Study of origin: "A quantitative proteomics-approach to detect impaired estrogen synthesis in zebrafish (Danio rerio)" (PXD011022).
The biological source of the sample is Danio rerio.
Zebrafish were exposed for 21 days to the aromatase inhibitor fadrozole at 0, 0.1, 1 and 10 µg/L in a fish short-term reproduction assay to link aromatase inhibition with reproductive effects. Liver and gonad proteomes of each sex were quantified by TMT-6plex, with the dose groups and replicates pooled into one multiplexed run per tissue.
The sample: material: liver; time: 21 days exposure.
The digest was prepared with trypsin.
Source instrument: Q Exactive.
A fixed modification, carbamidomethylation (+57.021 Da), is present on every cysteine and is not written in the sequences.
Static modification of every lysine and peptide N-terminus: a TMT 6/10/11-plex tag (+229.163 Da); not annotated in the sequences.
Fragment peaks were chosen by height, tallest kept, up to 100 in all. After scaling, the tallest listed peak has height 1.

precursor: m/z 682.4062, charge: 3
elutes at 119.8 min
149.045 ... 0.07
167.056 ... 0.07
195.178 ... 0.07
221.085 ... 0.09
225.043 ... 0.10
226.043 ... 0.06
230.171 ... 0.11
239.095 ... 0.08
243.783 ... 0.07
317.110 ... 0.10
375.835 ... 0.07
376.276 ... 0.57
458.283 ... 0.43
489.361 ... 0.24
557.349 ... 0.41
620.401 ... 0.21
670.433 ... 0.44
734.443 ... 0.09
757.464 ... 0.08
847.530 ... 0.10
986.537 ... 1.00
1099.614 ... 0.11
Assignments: 376.276 = y1 +K, 489.361 = y2 +I, 620.401 = y3 +M, 734.443 = y4 +N, 847.530 = y5 +I, 458.283 = b2 +LD, 557.349 = b3 +V, 670.433 = b4 +L, 757.464 = b5 +S, 986.537 = b7 +ND, 1099.614 = b8 +L, 317.110 = int(SND), 230.171 = tag ion
Ranking:
1) LDVLSNDLVINMIK | near certain
Modifications: only the fixed ones
Chemical formula: C86[13C]8H163N19[15N]2O26S
Monoisotopic mass: 2044.2008 Da
Precursor mass error: -2.0 ppm
Bonds covered: 11 of 13
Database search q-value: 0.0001
Protein: Fructose-1,6-bisphosphatase 1 (fbp1b, Q7T337)
Protein positions: 74-87
Measured neutral mass: 2044.197 Da
Order not fixed by the main ion series: L1-D2, N6-D7